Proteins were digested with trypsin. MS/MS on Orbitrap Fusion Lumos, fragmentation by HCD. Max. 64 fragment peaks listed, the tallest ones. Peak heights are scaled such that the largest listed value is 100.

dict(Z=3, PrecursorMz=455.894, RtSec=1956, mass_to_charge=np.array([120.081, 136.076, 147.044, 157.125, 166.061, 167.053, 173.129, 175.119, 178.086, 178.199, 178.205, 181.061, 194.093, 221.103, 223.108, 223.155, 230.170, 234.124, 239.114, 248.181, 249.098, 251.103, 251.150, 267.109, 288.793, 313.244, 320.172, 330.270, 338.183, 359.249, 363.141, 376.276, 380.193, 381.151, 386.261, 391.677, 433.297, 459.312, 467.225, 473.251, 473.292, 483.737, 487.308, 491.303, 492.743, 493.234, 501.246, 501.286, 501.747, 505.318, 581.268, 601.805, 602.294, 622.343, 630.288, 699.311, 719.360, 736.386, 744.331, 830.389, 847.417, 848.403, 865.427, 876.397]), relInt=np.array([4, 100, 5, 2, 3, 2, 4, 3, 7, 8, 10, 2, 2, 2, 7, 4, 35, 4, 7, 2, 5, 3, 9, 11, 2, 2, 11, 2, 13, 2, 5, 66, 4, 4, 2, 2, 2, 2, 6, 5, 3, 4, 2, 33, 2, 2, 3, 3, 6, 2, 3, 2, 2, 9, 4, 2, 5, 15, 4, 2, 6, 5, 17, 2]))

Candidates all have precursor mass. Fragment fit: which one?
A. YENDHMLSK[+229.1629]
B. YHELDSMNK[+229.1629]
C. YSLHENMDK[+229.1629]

C, YSLHENMDK[+229.1629].

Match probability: 99%
Annotation: y1 376.276; y2 491.303; y3 622.343; y4 736.386; y5 865.427; y6++ 501.747; y8++ 601.805; b2 251.103; b4 501.246; b5 630.288; b6 744.331; y1-NH3 359.249; y2-H2O 473.292; y4-NH3 719.360; y5-H2O 847.417; y5-NH3 848.403; y6-H2O++ 492.743; y6-NH3++ 493.234; a2 223.108; a4 473.251; a5 602.294; LH-CO internal 223.155; HE-CO internal 239.114; HE-H2O internal 249.098; LH internal 251.150; HE internal 267.109; SLH-H2O internal 320.172; SLH internal 338.183; HEN-H2O internal 363.141; LHE internal 380.193; HEN internal 381.151; SLHE internal 467.225; imm Y 136.076; whole tag 230.170